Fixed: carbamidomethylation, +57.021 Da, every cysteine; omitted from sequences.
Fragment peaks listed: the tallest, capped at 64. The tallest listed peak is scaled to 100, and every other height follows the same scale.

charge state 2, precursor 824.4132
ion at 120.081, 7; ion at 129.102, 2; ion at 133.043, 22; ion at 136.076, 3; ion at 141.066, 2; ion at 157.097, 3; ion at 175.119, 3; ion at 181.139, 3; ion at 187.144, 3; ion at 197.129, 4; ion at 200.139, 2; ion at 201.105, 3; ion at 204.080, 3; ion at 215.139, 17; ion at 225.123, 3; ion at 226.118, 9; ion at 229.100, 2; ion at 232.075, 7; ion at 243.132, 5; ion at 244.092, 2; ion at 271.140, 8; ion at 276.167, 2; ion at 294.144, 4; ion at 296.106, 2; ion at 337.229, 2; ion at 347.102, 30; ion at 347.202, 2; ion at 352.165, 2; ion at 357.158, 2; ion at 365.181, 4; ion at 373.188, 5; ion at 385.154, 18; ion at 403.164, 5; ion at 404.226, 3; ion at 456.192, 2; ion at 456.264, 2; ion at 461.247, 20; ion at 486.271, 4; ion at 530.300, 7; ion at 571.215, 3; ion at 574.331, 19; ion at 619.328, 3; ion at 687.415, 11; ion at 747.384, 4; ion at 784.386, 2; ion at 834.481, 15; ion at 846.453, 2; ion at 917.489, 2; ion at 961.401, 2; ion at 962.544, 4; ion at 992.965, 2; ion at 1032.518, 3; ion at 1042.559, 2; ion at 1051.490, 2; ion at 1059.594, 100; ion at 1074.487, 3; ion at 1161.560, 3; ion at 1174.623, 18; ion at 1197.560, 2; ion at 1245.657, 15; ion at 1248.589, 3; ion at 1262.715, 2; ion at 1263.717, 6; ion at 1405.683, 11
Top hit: EICADPQFIIGGATR (confidence 99%)
Modified residues: only the fixed ones
Mass error: +1.9 ppm
Bond coverage: 13 of 14
Protein match: Calpain-2 catalytic subunit (CAPN2, P17655)
Location: 80-94
Species: Homo sapiens
Precursor neutral mass: 1646.812 Da
Explained peaks:
immonium F 120.081
immonium C(cam) 133.043
y1 175.119
CA-CO internal 204.080
a2 215.139
b2-H2O 225.123
PQ internal 226.118
CA internal 232.075
b2 243.132
y2 276.167
CAD internal 347.102
y3 347.202
PQF internal 373.188
b3-H2O 385.154
b3 403.164
y4 404.226
b4-H2O 456.192
y5 461.247
PQFI internal 486.271
y10^2+ 530.300
b5-H2O 571.215
y6 574.331
y7 687.415
y8 834.481
b8 961.401
y9 962.544
y10-NH3 1042.559
y10 1059.594
b9 1074.487
y11 1174.623
y12 1245.657
y13 1405.683

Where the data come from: The sample material stems from Homo sapiens. Recorded for this sample: strain: HCA2-hTert; material: primary fibroblasts; genotype: wild type; treatment: heavy SILAC labeling (13C6 Arg, 13C6 Lys); time: 4 days of labeling; medium: SILAC MEM with 15% dialyzed FBS; setting: confluent quiescent culture; fraction: 4. Fragment ions were generated by HCD.